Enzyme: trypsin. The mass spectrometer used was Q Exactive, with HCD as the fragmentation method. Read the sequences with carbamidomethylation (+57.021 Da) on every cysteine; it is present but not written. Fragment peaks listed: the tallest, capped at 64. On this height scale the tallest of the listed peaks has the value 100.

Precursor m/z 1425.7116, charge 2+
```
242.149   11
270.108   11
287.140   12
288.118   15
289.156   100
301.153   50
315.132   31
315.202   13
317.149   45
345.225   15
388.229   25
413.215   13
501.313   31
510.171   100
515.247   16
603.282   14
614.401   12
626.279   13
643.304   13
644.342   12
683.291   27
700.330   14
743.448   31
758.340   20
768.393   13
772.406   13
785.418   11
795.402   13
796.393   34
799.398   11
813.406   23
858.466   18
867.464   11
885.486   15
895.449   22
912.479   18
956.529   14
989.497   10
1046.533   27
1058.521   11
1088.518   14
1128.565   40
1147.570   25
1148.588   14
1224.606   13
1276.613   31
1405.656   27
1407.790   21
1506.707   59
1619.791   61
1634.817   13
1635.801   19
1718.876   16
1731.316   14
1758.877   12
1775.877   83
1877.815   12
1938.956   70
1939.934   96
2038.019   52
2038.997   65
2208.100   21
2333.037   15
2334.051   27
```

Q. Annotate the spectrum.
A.
- y3, 388.229
- y4, 501.313
- y5, 614.401
- y6, 743.448
- y7, 858.466
- y8, 989.497
- y9, 1046.533
- y10, 1147.570
- y11, 1276.613
- y12, 1405.656
- y13, 1506.707
- y14, 1619.791
- y15, 1718.876
- y16, 1775.877
- y17, 1938.956
- y18, 2038.019
- y20, 2208.100
- b3, 288.118
- b5, 515.247
- b6, 643.304
- b7, 700.330
- b8, 813.406
- b9, 912.479
- y16-NH3, 1758.877
- b3-H2O, 270.108
- b6-NH3, 626.279
- b7-NH3, 683.291
- b8-H2O, 795.402
- b8-NH3, 796.393
- b9-NH3, 895.449
- b10-NH3, 1058.521
- a8, 785.418
- int LNQG, 413.215

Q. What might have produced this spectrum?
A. ATDLNQGIVYGVLTEETGMDELLVNR, probability 99%

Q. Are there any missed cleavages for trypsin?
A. There are none.